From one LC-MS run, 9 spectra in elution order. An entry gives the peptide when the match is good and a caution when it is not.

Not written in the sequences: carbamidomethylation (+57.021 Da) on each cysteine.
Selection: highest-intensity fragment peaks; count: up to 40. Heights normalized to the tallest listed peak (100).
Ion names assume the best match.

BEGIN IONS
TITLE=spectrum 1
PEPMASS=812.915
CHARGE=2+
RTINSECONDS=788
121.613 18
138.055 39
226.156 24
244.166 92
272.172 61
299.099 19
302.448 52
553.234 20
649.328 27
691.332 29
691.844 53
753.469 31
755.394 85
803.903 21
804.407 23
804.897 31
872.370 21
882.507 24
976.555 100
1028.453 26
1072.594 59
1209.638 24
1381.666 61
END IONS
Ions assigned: 244.166 y2, 753.469 y6, 882.507 y7, 1072.594 y8, 1209.638 y9, 755.394 y12^2, 553.234 b5, 872.370 b7, 1028.453 b8, 1381.666 b11, 691.332 b11^2, 226.156 y2-H2O, 299.099 b3-H2O, 803.903 parent-H2O^2, 804.407 parent-NH3^2
Hits:
  DNSVHW(kyn)ERPQKPK 90%
Modified residues: oxidation to kynurenine on W6; Molecular formula: C70H109N23O22; Calculated monoisotopic mass: 1623.8118 Da; Bond coverage: 7 of 12; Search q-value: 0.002; Source protein: Alpha-2-macroglobulin (A2M, P01023); Residues: 1178-1190

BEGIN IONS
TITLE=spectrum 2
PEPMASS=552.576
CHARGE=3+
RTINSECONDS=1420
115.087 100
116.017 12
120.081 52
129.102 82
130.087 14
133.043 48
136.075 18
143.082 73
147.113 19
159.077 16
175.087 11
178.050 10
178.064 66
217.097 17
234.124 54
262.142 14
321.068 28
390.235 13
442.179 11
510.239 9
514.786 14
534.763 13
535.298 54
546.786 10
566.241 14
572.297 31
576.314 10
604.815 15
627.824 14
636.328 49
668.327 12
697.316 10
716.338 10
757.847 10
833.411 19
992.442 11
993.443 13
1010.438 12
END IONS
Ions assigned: 566.241 y4, 546.786 y9^2, 668.327 y11^2, 321.068 b2, 514.786 y9-CH4SO^2, 636.328 y11-CH4SO^2, 133.043 a1
Hits:
  CCQDGVTRLPM(ox)M(ox)R 40%

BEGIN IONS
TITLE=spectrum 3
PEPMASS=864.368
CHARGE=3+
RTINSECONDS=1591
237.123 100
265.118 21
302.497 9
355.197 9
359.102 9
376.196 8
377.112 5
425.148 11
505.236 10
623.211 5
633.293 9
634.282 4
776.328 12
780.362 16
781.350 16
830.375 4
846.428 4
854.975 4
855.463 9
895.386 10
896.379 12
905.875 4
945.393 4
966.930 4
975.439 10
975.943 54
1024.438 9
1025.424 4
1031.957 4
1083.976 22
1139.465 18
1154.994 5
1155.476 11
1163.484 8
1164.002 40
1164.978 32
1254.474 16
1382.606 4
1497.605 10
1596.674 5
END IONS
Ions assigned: 376.196 y3, 505.236 y4, 634.282 y5, 781.350 y6, 896.379 y7, 1025.424 y8, 1139.465 y9, 1254.474 y10, 1382.606 y11, 1497.605 y12, 1596.674 y13, 975.943 y16^2, 1083.976 y18^2, 1164.002 y19^2, 776.328 y19^3, 265.118 b2, 425.148 b3, 905.875 b15^2, 966.930 y16-H2O^2, 1031.957 y17-NH3^2, 1154.994 y19-H2O^2, 1155.476 y19-NH3^2, 623.211 b5-H2O, 237.123 a2, 355.197 internal PEK, 359.102 internal CSE-H2O, 377.112 internal CSE
Hits:
  TYCSEPEKVDKDNEDFQ(deam)ESNR 95%
Modified residues: deamidation on Q17; Molecular formula: C106H159N29O45S; Calculated monoisotopic mass: 2590.0766 Da; Bond coverage: 14 of 20; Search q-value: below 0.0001; Source protein: Ceruloplasmin (CP, P00450); Residues: 238-258

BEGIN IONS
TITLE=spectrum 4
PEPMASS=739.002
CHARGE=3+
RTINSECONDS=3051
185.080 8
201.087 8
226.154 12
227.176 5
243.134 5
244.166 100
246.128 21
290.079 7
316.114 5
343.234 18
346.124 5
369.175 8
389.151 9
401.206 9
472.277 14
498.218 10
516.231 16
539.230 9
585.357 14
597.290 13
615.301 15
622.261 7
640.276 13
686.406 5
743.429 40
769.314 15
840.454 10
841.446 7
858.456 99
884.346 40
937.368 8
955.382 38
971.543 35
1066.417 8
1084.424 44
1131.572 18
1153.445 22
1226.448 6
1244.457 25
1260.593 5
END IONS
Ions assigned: 244.166 y2, 343.234 y3, 472.277 y4, 585.357 y5, 686.406 y6, 743.429 y7, 858.456 y8, 971.543 y9, 1131.572 y10, 539.230 b4, 640.276 b5, 769.314 b6, 884.346 b7, 955.382 b8, 1084.424 b9, 1244.457 b10, 226.154 y2-H2O, 622.261 b5-H2O, 937.368 b8-H2O, 1066.417 b9-H2O, 1226.448 b10-H2O, 201.087 internal AQ(deam), 243.134 internal IE, 290.079 internal Q(deam)C, 316.114 internal EDA, 346.124 internal TED, 389.151 internal CID, 401.206 internal GTIE
Hits:
  KCSYTEDAQ(deam)CIDGTIEVPK 99%
Modified residues: deamidation on Q9; Molecular formula: C92H147N23O36S2; Calculated monoisotopic mass: 2213.9821 Da; Bond coverage: 14 of 18; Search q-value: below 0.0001; Source protein: Beta-2-glycoprotein 1 (APOH, P02749); Residues: 306-324

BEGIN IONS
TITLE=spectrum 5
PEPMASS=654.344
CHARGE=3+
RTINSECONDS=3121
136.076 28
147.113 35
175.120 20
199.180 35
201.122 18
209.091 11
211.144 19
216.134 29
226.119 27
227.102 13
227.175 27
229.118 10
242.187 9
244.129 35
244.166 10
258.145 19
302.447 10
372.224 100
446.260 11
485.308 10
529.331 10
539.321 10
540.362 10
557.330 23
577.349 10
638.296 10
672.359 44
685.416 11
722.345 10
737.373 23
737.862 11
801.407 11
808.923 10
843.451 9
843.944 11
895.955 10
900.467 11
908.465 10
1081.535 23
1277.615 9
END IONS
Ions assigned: no assignments
Hits: no reliable match

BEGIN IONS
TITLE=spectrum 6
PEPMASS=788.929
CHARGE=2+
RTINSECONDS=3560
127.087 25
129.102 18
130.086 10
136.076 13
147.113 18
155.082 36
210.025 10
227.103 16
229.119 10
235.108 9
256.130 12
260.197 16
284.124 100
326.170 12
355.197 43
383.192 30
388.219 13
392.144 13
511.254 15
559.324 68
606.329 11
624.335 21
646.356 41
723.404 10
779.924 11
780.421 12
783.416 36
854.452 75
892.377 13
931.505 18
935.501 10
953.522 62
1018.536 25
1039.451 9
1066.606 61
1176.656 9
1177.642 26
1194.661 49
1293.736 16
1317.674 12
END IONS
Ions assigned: 147.113 y1, 260.197 y2, 559.324 y4, 646.356 y5, 783.416 y6, 854.452 y7, 953.522 y8, 1066.606 y9, 1194.661 y10, 1293.736 y11, 155.082 b2, 284.124 b3, 383.192 b4, 511.254 b5, 624.335 b6, 723.404 b7, 931.505 b9, 1018.536 b10, 129.102 y1-H2O, 130.086 y1-NH3, 1176.656 y10-H2O, 1177.642 y10-NH3, 606.329 b6-H2O, 127.087 a2, 256.130 a3, 355.197 a4, 779.924 parent-H2O^2, 780.421 parent-NH3^2, 227.103 internal PE, 229.119 internal EV, 326.170 internal PEV
Hits:
  GPEVQLVAHSPW(ox)LK 70%
  GPEVQLVAHSP(ox)WLK 5%

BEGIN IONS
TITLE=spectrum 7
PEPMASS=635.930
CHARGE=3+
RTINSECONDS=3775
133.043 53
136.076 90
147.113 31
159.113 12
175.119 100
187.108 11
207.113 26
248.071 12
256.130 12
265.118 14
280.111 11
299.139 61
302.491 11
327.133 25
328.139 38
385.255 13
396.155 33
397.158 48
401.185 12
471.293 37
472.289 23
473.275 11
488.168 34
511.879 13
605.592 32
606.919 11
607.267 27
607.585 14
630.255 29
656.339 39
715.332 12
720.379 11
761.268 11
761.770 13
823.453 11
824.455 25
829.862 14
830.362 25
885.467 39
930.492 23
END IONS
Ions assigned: 175.119 y1, 385.255 y3, 472.289 y4, 715.332 y12^2, 829.862 y14^2, 606.919 y15^3, 248.071 b2, 630.255 parent-NH3^3, 327.133 internal DNP, 133.043 immonium C(cam), 136.076 immonium Y, 830.362 y14^2 iso1
Hits:
  SCDNPYIPNGDYSPLR, carrying a calcium ion in place of two protons (+37.947 Da) at an undetermined site 40%

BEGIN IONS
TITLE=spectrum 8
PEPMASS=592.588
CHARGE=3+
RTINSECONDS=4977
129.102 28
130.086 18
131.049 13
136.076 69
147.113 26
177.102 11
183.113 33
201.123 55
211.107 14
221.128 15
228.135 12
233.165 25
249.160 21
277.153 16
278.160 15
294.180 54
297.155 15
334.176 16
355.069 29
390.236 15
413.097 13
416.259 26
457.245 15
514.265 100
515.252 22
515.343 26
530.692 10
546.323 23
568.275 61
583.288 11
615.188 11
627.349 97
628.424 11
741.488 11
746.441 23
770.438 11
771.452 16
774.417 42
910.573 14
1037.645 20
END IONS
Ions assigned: 147.113 y1, 294.180 y2, 457.245 y3, 514.265 y4, 627.349 y5, 774.417 y6, 129.102 y1-H2O, 130.086 y1-NH3, 277.153 y2-NH3, 228.135 internal VQ, 334.176 internal LGY, 136.076 immonium Y
Hits:
  EVQGFESATFLGYFK with an iron(III) ion in place of three protons (+52.911 Da) (unlocalised) 40%

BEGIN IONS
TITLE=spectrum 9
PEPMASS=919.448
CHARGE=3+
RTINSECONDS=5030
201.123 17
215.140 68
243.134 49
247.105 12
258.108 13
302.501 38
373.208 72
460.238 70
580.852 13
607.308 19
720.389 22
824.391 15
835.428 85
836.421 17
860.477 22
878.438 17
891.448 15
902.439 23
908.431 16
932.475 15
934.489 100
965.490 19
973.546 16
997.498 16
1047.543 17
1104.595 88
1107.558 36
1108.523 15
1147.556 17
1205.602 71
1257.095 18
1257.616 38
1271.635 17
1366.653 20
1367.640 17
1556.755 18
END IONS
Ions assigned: 373.208 y3, 460.238 y4, 607.308 y5, 720.389 y6, 835.428 y7, 934.489 y8, 1104.595 y10, 1366.653 y12, 997.498 y17^2, 1257.095 y22^2, 243.134 b2, 1147.556 b10, 965.490 y17-CH4SO^2, 902.439 b16-H2O^2, 215.140 a2, 201.123 internal SL, 258.108 internal EQ
Hits:
  IEDGFSLKEQLQ(deam)DM(ox)GLVDLFSPEK at M+1 85%
Modified residues: deamidation on Q12 and oxidation on M14; Molecular formula: C122H191N27O43S; Calculated monoisotopic mass: 2754.3310 Da; Bond coverage: 11 of 23; Source protein: Antithrombin-III (SERPINC1, P01008); Residues: 357-380

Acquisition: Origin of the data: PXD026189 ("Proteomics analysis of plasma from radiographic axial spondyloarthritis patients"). Taxonomy: Homo sapiens. Protein digestion was performed with trypsin. Instrument of acquisition: Q Exactive HF.